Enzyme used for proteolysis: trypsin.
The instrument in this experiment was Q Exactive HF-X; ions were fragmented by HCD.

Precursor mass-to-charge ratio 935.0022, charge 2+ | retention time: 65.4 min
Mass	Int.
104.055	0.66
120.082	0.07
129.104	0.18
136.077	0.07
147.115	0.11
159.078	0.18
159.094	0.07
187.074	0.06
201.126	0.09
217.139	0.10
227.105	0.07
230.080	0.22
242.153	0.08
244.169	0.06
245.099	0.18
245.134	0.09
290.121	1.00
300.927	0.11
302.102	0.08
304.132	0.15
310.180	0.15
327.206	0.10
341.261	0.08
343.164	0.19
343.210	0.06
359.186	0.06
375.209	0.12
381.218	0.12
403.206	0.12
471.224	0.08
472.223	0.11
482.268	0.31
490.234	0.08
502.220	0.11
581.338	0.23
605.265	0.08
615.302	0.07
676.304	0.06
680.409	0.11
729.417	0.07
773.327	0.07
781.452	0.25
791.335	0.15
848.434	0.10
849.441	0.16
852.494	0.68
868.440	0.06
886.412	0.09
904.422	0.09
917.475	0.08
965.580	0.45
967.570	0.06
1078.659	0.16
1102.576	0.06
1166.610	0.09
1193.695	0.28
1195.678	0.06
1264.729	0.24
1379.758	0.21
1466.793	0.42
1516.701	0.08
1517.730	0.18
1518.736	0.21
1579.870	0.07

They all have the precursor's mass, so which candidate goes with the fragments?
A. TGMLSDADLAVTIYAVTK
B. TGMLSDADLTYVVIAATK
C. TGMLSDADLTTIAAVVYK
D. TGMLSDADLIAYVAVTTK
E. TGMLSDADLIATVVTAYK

Which one? E, TGMLSDADLIATVVTAYK. Matches among the b and y ions: 17 for A, 16 for B, 17 for C, 18 for D and 23 for E.

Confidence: 99%
Assigned peaks: 104.055: Imm-M | 129.104: y1-H2O | 136.077: Imm-Y | 147.115: y1 | 159.078: b2 | 187.074: internal DA | 201.126: internal LS | 217.139: internal ML-CO | 245.134: internal ML | 290.121: b3 | 302.102: internal DAD | 310.180: y2 | 375.209: a4 | 381.218: y3 | 403.206: b4 | 472.223: b5-H2O | 482.268: y4 | 490.234: b5 | 581.338: y5 | 605.265: b6 | 676.304: b7 | 680.409: y6 | 773.327: b8-H2O | 781.452: y7 | 791.335: b8 | 852.494: y8 | 886.412: b9-H2O | 904.422: b9 | 965.580: y9 | 1078.659: y10 | 1193.695: y11 | 1264.729: y12 | 1379.758: y13 | 1466.793: y14 | 1579.870: y15